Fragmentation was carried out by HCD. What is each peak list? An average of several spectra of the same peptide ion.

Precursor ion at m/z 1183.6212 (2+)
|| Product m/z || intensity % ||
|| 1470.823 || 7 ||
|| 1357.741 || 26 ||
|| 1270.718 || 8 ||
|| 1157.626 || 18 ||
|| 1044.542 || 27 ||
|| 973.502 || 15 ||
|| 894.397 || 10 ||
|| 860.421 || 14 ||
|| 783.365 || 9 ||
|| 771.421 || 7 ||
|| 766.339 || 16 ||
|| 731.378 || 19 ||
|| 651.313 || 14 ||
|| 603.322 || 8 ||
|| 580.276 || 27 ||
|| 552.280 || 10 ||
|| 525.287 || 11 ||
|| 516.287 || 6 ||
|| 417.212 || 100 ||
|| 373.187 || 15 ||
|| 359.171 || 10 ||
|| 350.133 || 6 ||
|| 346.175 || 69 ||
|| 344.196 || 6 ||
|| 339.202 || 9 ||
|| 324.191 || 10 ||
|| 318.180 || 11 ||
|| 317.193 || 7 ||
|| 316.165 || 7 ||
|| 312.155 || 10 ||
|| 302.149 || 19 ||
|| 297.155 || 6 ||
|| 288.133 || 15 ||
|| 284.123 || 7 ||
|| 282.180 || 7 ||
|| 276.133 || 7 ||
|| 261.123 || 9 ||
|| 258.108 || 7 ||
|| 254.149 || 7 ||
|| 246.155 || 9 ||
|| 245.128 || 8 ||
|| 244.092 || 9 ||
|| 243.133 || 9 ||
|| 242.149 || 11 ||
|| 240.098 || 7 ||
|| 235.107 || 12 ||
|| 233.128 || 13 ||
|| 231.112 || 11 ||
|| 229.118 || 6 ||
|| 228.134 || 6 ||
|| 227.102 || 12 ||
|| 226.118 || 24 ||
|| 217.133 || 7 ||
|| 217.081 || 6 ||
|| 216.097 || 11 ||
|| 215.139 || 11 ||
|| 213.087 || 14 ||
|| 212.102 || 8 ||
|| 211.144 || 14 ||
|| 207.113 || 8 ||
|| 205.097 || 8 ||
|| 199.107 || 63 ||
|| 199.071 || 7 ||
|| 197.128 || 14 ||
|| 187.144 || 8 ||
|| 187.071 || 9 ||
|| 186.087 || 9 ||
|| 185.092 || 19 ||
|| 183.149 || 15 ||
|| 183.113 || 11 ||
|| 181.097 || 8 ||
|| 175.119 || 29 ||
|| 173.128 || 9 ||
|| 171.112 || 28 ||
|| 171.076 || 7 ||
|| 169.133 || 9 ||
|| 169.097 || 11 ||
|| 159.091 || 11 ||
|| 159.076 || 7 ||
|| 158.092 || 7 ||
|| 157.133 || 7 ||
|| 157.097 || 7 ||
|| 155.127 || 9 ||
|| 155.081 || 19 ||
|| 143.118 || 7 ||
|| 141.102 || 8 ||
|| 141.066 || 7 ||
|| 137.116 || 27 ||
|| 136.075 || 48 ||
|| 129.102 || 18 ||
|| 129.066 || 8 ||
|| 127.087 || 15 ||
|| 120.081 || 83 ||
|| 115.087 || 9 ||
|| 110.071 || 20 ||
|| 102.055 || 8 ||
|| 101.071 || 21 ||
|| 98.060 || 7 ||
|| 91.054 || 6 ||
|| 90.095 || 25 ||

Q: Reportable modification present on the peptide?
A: Yes. Modification entry: trimethylation on A6.

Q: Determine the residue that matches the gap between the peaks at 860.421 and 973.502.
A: The spacing of 113.081 matches leucine or isoleucine (L/I), whose residue mass is 113.084.

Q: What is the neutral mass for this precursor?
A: 2365.228 Da, where the mass equals 2 times (m/z − 1.00728).

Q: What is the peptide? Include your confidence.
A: TGFAYA(me3)DQISLLALEQSAQAAR (confidence 0.99)

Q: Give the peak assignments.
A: 101.071 -> immonium Q, 102.055 -> immonium E, 120.081 -> immonium F, 136.075 -> immonium Y, 141.066 -> b(2)-H2O+, 158.092 -> y(1)-NH3+, 159.076 -> b(2)+, 175.119 -> y(1)+, 246.155 -> y(2)+, 276.133 -> internal-GFA, 288.133 -> b(3)-H2O+, 317.193 -> y(3)+, 359.171 -> b(4)-H2O+, 516.287 -> y(5)+, 603.322 -> y(6)+, 731.378 -> y(7)+, 860.421 -> y(8)+, 973.502 -> y(9)+, 1044.542 -> y(10)+, 1157.626 -> y(11)+, 1270.718 -> y(12)+, 1357.741 -> y(13)+, 1470.823 -> y(14)+

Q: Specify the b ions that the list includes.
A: b2.

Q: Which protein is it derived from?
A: Metalloprotease TldD (tldD, P0AGG8), residues 76 to 97.